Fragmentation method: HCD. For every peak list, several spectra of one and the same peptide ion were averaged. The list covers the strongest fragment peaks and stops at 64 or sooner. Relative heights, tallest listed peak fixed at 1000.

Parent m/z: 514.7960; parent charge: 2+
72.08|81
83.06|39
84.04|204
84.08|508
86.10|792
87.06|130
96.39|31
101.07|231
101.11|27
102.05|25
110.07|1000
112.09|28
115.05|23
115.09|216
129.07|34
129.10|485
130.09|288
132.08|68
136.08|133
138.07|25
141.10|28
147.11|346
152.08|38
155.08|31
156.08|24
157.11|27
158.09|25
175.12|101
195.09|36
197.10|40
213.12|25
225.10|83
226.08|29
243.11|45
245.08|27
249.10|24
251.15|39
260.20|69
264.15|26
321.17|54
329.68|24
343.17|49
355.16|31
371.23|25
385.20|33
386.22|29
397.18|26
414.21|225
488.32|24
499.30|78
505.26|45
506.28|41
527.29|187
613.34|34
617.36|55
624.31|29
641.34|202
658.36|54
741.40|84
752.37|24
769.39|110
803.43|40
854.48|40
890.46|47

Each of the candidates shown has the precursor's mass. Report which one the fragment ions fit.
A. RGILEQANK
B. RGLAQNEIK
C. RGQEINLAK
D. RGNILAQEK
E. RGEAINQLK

Best fit: E

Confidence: almost certain
Identified fragments: 147.11 (y1+) | 260.20 (y2+) | 343.17 (b3+) | 414.21 (b4+) | 527.29 (b5+) | 264.15 (b5++) | 641.34 (b6+) | 321.17 (b6++) | 769.39 (b7+) | 385.20 (b7++) | 129.10 (y1-H2O+) | 130.09 (y1-NH3+) | 371.23 (y3-NH3+) | 197.10 (b2-NH3+) | 397.18 (b4-NH3+) | 624.31 (b6-NH3+) | 752.37 (b7-NH3+) | 386.22 (a4+) | 499.30 (a5+) | 613.34 (a6+) | 741.40 (a7+) | 506.28 (parent-NH3++) | 84.04 (immonium E-H2O) | 84.08 (immonium K-NH3) | 86.10 (immonium L/I) | 87.06 (immonium N) | 101.07 (immonium Q) | 101.11 (immonium K) | 102.05 (immonium E) | 112.09 (immonium R-NH3)